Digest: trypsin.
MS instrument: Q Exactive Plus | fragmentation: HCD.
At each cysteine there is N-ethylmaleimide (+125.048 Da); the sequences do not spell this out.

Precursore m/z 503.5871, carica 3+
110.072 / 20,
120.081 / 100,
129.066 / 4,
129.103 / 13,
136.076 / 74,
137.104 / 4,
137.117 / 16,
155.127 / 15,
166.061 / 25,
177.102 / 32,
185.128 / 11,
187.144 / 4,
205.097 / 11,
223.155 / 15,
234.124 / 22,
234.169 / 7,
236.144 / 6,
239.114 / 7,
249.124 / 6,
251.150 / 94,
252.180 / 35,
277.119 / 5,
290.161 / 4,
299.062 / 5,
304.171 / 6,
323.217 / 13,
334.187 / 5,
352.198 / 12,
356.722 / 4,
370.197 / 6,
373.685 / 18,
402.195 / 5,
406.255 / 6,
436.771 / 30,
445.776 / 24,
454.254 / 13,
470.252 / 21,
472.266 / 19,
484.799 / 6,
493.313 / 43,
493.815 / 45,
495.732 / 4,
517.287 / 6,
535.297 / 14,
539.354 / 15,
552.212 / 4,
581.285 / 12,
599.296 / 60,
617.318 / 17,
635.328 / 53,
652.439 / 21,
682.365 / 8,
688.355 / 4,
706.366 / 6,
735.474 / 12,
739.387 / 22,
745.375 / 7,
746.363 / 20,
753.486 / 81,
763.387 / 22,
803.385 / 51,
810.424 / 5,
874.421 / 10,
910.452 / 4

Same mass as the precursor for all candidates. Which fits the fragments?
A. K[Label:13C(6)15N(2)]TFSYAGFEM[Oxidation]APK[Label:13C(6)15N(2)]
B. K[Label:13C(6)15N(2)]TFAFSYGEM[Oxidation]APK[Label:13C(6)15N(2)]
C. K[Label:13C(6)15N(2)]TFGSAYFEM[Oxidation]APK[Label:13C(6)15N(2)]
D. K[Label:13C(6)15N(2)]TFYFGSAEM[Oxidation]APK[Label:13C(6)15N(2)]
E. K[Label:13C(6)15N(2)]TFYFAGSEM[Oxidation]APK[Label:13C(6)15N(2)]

The answer is K[Label:13C(6)15N(2)]TFSYAGFEM[Oxidation]APK[Label:13C(6)15N(2)], option A. Number of matched b and y ions: 15 for A, 6 for B, 9 for C, 6 for D and 6 for E.

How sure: near certain
Assignments: 120.08 (imm. F), 136.08 (imm. Y), 599.30 (y5), 635.33 (b5), 803.39 (y7), 252.18 (y2), 177.10 (int. GF-CO), 739.39 (y7-CH4SO), 763.39 (b7), 470.25 (y4), 746.36 (y6), 472.27 (b4), 373.69 (y6^2+), 617.32 (b5-H2O), 137.12 (y1-H2O), 155.13 (y1), 535.30 (y5-CH4SO), 323.22 (y3), 454.25 (b4-H2O), 581.29 (y5-H2O), 205.10 (int. GF), 874.42 (y8), 682.37 (y6-CH4SO), 745.38 (b7-H2O), 234.17 (y2-H2O), 706.37 (b6), 370.20 (y7-CH4SO^2+), 406.26 (y4-CH4SO), 249.12 (int. TF), 277.12 (int. FE), 810.42 (y8-CH4SO), 402.20 (y7^2+), 688.36 (b6-H2O), 910.45 (b8), 129.07 (int. AG)